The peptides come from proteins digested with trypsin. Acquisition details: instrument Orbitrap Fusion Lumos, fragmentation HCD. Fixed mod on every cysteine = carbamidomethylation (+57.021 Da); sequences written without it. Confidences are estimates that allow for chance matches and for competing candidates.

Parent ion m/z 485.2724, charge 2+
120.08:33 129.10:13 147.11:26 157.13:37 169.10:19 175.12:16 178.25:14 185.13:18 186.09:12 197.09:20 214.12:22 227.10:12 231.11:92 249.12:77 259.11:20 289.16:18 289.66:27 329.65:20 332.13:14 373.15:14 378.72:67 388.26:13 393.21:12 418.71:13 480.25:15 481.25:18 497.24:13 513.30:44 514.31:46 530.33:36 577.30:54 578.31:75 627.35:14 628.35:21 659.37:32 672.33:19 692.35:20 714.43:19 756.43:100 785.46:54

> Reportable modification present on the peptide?
The answer is no.

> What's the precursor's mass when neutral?
968.530 Da, from (m/z − 1.00728) × 2.

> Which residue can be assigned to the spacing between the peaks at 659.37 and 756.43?
The spacing comes out at 97.06. That corresponds to proline (P), residue mass 97.05.

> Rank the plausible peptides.
VNPEAAAGIK - 99%

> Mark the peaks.
147.11 = y1 | 388.26 = y4 | 530.33 = y6 | 659.37 = y7 | 756.43 = y8 | 378.72 = y8++ | 214.12 = b2 | 129.10 = y1-H2O | 513.30 = y6-NH3 | 197.09 = b2-NH3 | 497.24 = int(PEAAAG)

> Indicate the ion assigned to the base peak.
The peak at m/z 756.43 is y8: the last 8 residues (PEAAAGIK), charge 1+.

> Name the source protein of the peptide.
SLH domain-containing protein (Moth_0189, Q2RM15), residues 191 to 200; the same sequence is also encoded elsewhere (other genes: 3).